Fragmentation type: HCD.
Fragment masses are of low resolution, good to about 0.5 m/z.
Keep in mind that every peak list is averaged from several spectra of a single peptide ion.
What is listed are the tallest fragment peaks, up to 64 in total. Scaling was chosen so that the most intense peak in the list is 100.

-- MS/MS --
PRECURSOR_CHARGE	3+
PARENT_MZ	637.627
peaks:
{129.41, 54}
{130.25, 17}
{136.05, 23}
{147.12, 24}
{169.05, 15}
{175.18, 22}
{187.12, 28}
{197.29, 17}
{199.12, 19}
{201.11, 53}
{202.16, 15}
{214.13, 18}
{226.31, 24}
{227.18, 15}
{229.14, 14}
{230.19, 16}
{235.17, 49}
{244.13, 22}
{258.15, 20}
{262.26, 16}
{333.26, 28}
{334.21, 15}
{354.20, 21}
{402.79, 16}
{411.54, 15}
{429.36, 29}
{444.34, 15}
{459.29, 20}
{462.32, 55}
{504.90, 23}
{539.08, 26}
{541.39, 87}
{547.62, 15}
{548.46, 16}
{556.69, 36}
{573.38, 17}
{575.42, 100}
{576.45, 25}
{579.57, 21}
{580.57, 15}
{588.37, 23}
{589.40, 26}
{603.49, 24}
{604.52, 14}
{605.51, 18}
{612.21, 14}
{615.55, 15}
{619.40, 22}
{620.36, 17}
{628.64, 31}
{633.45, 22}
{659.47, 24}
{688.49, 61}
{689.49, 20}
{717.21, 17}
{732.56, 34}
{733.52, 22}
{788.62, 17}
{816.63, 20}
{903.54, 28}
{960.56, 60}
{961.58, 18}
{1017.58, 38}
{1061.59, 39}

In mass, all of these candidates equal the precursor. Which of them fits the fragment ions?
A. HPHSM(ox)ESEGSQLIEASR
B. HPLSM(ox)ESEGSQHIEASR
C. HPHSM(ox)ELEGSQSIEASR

Option: A; peptide: HPHSM(ox)ESEGSQLIEASR.

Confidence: firm
Ions assigned: 175.18: y1, 230.19: b4++, 235.17: b2, 262.26: y2, 333.26: y3, 354.20: b3-H2O, 459.29: b4, 462.32: y4, 504.90: b9++, 548.46: b10++, 575.42: y5, 576.45: y5 iso1, 603.49: b11-H2O++, 688.49: y6, 689.49: y6 iso1, 816.63: y7 or b15-H2O++, 903.54: y8, 960.56: y9, 961.58: y9 iso1